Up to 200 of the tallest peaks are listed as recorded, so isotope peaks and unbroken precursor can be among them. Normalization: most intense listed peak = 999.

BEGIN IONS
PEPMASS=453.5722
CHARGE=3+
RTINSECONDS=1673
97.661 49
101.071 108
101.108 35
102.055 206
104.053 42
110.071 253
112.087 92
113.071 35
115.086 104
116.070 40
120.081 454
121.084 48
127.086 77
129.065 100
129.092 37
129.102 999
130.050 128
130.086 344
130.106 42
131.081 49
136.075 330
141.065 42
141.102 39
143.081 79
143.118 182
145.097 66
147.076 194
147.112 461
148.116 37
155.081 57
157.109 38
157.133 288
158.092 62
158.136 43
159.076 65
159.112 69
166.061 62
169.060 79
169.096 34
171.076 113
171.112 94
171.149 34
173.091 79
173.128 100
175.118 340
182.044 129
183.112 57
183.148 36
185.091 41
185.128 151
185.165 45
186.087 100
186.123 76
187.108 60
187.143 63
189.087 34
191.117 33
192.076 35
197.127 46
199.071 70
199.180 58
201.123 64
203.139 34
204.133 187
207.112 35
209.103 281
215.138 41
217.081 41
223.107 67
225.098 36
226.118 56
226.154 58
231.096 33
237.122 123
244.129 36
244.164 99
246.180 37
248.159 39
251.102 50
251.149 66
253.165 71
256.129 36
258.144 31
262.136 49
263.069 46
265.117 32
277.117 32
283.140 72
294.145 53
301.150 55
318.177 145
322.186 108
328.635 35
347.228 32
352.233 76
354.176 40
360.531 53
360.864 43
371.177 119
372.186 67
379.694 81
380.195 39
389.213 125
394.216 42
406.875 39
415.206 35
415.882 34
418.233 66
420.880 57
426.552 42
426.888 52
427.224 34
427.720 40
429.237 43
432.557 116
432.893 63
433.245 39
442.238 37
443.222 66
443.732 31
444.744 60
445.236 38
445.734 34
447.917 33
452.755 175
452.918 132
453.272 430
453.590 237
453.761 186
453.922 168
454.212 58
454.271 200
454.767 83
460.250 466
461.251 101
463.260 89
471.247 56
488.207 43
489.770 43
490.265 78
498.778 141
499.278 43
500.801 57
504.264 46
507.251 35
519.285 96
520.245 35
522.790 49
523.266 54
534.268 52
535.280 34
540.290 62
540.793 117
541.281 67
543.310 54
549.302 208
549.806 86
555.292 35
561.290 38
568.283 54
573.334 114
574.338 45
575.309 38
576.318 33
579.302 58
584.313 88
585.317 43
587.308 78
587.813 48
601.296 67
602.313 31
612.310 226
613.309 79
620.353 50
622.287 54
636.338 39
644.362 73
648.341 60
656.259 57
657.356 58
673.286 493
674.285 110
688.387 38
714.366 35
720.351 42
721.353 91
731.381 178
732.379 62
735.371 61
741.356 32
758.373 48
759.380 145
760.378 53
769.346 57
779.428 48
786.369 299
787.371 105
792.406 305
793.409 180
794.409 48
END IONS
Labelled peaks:
y1 +K	147.112
y2 +G	204.133
y3 +N	318.177
y4 +A	389.213
y5 +A	460.250
y6 +L	573.334
y9^2 +SDL	444.744
y10^2 +R	522.790
y11^2 +E	587.308
b2 +GQ	186.087
b6	673.286
b7 +L	786.369
y1-18	129.102
y1-17	130.086
y2-18	186.123
y2-17	187.108
y3-17	301.150
y4-17	372.186
y5-17	443.222
b2-17	169.060
b6-17	656.259
b6-17^2	328.635
b7-17	769.346
a2	158.092
a7	758.373
internal-ERSD	488.207
immonium Q	101.071
immonium K	101.108
immonium E	102.055
immonium R-17	112.087
y1-18+i	130.106
y1+i	148.116
y5+i	461.251
y6+i	574.338
y11^2+i	587.813
b6+i	674.285
b7+i	787.371
Peptide candidates:
- GQERSDLLAANGK, 99%
Modified residues: none
Monoisotopic mass: 1357.6950 Da
Error: -0.2 ppm
Explained intensity: 30%
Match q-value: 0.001
Neutral mass: 1357.695 Da

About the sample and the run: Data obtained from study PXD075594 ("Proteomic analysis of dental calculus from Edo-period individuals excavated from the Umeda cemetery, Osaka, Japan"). Palaeoproteomic analysis of dental calculus from premodern commoners buried in an urban cemetery, used to identify dietary proteins and assess the accessibility of food items. Calculus from each individual was extracted separately, and EDTA and pellet fractions were analysed by LC-MS/MS alongside bone collagen stable isotope analysis. Conditions of this sample: organism: Homo sapiens; material: dental calculus (archaeological). Peptides were generated by digestion with trypsin. The mass spectrometer used was Q Exactive Plus, with HCD as the fragmentation method.